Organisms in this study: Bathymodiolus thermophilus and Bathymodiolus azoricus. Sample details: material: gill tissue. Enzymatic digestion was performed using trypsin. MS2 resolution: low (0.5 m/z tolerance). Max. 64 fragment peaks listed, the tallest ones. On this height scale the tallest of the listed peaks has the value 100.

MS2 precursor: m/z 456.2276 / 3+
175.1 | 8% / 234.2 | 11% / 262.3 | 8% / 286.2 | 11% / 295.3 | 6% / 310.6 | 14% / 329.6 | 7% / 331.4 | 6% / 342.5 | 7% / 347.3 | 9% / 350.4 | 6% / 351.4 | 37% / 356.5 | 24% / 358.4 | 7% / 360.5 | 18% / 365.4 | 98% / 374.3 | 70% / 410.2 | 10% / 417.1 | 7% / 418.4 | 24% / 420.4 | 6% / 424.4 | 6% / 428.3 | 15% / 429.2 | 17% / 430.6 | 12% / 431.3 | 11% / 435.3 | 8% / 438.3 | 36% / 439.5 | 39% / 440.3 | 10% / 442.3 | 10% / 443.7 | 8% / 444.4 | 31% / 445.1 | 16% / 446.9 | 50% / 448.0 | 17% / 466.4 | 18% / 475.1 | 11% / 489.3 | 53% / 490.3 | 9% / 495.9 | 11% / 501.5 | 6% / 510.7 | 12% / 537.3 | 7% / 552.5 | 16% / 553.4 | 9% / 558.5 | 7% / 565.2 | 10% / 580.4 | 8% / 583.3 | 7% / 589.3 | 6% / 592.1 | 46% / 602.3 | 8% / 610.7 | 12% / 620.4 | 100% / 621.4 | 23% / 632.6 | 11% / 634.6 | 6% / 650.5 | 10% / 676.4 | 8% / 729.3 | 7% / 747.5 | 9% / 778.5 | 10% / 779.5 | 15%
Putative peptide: KDPTM[Oxidation]SAMAALSK
Estimated confidence: 0.99
Close rivals: none in contention
Modifications: oxidation on M5
Elemental formula: C56H99N15O20S2
Share of listed intensity explained: 49%
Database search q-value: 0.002
Observed mass: 1365.661 Da
Order not shown by the fragments: K1-T4, S12-K13
Peak assignments:
y(6)	620.4
b(7)-H2O^2	365.4
b(7)^2	374.3
y(5)	489.3
b(8)^2	439.5
y(4)	418.4
y(6) 13C	621.4
b(9)-H2O^2	466.4
y(6)^2	310.6
b(10)^2	510.7
b(12)^2 or y(12)-H2O^2	610.7
y(2)	234.2
b(9)^2	475.1
y(8)	778.5
b(4)	442.3
y(5) 13C	490.3
b(7)	747.5
y(3)	347.3
b(6)	676.4
b(7)-H2O	729.3
b(5)^2	295.3
b(5)	589.3